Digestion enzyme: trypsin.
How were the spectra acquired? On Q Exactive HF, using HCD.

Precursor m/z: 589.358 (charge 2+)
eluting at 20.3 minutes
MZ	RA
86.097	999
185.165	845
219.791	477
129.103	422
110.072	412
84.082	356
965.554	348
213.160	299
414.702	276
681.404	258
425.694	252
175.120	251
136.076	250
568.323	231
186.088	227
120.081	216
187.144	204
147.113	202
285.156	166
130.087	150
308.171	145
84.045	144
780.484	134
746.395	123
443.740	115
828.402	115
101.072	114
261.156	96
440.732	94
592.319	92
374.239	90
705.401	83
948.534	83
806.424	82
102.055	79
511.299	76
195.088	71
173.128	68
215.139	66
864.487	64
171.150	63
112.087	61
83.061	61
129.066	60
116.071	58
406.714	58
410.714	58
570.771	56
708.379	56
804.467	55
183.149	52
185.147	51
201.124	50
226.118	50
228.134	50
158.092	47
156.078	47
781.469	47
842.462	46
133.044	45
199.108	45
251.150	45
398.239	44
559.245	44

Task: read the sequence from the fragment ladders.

The precursor at m/z 589.358 with charge 2+ has a neutral mass of 1176.701 Da.

Starting from water plus a proton (19.018), the y series reads from the C-terminus:
y1 147.113: +128.095 = K
y2 261.156: +114.043 = N
y3 374.239: +113.083 = L/I
y4 511.299: +137.060 = H
y5 568.323: +57.024 = G
y6 681.404: +113.081 = L/I
y(n) 965.554: +284.150 = a gap, perhaps Q + R
What remains between the final y ion and the whole peptide (MH+)? 212.15 = a gap, perhaps L/I + V

Here is the b series, read from the N-terminus and starting from a proton (1.007):
b2 213.160: +212.153 = a gap, perhaps L/I + V
b4 398.239: +185.079 = a gap, perhaps A + N, or G + Q
b(n) 804.467: +406.228 = a gap (residues unknown)
From the end of the b ladder to the whole peptide (MH+, less water): 355.23 = a gap (residues unknown)

Given the precursor mass, the b ion at 398.239 and the y ion at 681.404 break bonds that are 99.07 apart: V

Together the steps give [gap 212.153][gap 185.079]VLGHLNK, with each open stretch written as its mass. Read L as L or I.

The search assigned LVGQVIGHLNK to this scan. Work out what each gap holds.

212.153 Da is LV, whose residues add up to 212.152.
185.079 Da is GQ, whose residues add up to 185.080.
The peptide's calculated mass is 1176.698 Da.

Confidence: 99%
Interpreted peaks: 84.045 (Q-17 immonium), 84.082 (K-17 immonium), 86.097 (L/I immonium), 101.072 (Q immonium), 110.072 (H immonium), 129.103 (y1-18), 130.087 (y1-17), 147.113 (y1), 158.092 (int. GQ-28), 185.165 (a2), 186.088 (int. GQ), 195.088 (int. GH), 213.160 (b2), 228.134 (int. QV), 251.150 (int. HL), 261.156 (y2), 285.156 (int. VGQ), 308.171 (int. IGH), 374.239 (y3), 398.239 (b4), 511.299 (y4), 568.323 (y5), 681.404 (y6), 804.467 (b8), 948.534 (y9-17), 965.554 (y9)